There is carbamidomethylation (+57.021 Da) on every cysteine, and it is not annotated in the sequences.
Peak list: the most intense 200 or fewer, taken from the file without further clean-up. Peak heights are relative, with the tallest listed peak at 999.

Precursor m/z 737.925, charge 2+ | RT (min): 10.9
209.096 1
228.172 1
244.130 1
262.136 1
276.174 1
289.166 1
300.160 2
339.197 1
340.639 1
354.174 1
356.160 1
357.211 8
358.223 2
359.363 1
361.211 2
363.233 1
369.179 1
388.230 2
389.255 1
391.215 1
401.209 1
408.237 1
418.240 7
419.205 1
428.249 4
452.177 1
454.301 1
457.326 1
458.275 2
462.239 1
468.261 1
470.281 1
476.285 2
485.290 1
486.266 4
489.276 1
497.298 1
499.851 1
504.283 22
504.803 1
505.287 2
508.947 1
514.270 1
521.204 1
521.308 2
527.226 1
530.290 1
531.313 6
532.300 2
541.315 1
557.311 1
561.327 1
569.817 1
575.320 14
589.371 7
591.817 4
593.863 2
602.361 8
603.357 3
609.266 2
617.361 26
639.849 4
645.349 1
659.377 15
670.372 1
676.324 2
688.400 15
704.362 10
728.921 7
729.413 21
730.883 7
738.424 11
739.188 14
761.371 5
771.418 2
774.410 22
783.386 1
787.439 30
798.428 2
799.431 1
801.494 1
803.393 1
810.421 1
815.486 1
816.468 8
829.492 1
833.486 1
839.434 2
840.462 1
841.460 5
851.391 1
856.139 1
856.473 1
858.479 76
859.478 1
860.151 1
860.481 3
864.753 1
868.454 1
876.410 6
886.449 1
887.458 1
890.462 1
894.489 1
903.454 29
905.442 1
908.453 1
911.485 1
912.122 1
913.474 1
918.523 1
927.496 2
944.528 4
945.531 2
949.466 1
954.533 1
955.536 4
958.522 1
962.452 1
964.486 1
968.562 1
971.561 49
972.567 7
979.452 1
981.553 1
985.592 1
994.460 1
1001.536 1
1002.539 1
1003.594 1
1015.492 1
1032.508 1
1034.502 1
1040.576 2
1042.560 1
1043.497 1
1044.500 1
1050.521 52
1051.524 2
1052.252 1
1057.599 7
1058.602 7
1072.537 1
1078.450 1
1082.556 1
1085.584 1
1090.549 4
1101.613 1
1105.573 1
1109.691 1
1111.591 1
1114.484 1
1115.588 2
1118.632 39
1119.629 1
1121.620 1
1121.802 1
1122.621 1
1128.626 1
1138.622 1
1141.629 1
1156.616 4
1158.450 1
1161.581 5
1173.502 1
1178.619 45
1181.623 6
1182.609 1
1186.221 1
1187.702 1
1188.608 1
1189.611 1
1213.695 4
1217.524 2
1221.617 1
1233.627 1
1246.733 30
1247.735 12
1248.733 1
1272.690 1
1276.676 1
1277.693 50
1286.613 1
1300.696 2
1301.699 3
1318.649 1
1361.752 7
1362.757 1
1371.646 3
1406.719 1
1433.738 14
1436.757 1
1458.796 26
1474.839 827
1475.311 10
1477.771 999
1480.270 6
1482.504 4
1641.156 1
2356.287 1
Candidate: LDKFIAQQLGVSR, probability 90%
Modified residues: none; Share of listed intensity explained: 46%; Protein: Ribosomal small subunit pseudouridine synthase A (rsuA, P0AA45); Residues: 3-15; Precursor neutral mass: 1473.835 Da
Labelled peaks:
b3-H2O	339.197
b3	357.211
y4-NH3	401.209
y4	418.240
a4	476.285
b4-H2O	486.266
b4	504.283
b4 13C	505.287
a5	589.371
b5	617.361
y6	659.377
b6	688.400
precursor-H2O++	728.921
precursor-NH3++	729.413
y7	787.439
b7	816.468
y8-H2O	840.462
y8-NH3	841.460
y8	858.479
y8 13C	859.478
b8-NH3	927.496
b8	944.528
b8 13C	945.531
y9-NH3	954.533
y9	971.561
y9 13C	972.567
b9-NH3	1040.576
b9	1057.599
b9 13C	1058.602
y10-NH3	1101.613
y10	1118.632
y10 13C	1119.629
b11	1213.695
y11	1246.733
y11 13C	1247.735
y11 13C2	1248.733
y12	1361.752
y12 13C	1362.757
precursor	1474.839

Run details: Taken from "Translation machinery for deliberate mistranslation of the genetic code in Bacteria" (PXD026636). This one is from Escherichia coli. Proteins were digested with trypsin. The measurements were made on timsTOF Pro.